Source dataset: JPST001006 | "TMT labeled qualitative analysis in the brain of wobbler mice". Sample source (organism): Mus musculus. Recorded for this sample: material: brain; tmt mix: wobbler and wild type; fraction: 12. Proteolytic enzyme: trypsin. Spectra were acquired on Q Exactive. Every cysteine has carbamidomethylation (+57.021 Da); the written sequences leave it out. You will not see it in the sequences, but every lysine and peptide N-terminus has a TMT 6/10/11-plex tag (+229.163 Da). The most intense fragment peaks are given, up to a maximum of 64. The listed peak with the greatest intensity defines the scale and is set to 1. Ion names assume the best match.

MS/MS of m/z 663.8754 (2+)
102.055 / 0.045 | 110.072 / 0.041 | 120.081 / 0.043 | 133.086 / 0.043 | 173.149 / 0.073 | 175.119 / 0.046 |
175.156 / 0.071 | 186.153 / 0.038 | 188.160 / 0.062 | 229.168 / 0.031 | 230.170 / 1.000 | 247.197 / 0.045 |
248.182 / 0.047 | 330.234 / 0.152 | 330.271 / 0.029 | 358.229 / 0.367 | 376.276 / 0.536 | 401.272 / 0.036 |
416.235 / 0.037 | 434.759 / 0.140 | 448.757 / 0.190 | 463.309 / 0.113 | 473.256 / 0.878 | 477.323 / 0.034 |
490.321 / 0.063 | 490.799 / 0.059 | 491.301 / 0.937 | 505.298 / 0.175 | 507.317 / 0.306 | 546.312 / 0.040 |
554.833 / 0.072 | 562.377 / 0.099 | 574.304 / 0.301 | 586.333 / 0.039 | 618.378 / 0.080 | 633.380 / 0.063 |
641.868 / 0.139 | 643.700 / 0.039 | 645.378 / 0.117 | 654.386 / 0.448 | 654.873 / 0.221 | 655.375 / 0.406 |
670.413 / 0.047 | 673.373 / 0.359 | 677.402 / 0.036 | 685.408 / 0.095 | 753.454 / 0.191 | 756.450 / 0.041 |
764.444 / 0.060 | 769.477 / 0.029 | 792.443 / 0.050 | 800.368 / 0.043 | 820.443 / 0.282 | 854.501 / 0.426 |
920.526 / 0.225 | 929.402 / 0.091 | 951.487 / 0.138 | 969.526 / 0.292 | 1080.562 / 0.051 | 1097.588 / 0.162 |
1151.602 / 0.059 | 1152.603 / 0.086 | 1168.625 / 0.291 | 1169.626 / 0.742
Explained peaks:
m/z 120.081: immonium F
m/z 230.170: cleaved tag
m/z 330.234: a1
m/z 358.229: b1
m/z 376.276: y1
m/z 473.256: b2
m/z 507.317: y2
m/z 546.312: a3
m/z 574.304: b3
m/z 645.378: a4
m/z 654.386: y3
m/z 654.873: precursor-H2O 2+
m/z 673.373: b4
m/z 753.454: y4
m/z 792.443: a5
m/z 820.443: b5
m/z 854.501: y5
m/z 951.487: b6
m/z 969.526: y6
Sequences that fit: {"QDTVFMK": "99%"}
PTMs: only the fixed ones
Formula: C54[13C]8H101N11[15N]2O16S
Explained intensity: 53%
From protein: Protein EFR3 homolog B (Efr3b, Q6ZQ18)
Residues: 513-519
Taxon: Mus musculus
Measured neutral mass: 1325.736 Da
Order not shown by the fragments: none